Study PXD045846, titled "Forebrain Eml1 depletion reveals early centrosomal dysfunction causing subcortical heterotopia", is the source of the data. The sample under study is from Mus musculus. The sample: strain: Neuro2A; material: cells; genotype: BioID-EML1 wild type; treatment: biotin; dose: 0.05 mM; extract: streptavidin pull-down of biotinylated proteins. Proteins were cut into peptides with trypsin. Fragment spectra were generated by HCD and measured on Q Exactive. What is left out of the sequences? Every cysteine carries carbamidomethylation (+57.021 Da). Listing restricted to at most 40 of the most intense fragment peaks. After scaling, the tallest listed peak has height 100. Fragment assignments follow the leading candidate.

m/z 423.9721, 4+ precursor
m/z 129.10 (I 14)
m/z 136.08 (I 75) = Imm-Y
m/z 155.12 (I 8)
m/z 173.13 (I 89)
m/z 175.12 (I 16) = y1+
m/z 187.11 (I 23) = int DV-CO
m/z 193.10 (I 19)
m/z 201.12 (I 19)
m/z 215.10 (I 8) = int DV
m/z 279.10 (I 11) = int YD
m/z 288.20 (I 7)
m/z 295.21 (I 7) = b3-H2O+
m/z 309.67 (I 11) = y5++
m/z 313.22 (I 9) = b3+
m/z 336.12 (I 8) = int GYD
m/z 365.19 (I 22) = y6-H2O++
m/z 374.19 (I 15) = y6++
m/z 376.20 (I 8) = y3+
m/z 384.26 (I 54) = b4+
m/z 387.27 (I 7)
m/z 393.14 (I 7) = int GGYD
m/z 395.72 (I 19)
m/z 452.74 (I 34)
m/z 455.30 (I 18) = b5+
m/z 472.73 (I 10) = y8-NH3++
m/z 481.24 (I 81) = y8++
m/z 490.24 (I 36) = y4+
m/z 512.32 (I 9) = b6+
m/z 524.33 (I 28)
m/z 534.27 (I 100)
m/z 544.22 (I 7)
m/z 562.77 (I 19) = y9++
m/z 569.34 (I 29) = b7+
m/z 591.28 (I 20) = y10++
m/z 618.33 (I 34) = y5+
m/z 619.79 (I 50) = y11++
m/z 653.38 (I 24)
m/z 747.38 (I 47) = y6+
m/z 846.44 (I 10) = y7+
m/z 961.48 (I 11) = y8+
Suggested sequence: KALAAGGYDVEKNNSR 99%
Modified residues: none
Elemental formula: C71H117N23O25
Precursor mass error: +0.1 ppm
Cleavages seen: 12 of 15
Precursor neutral mass: 1691.859 Da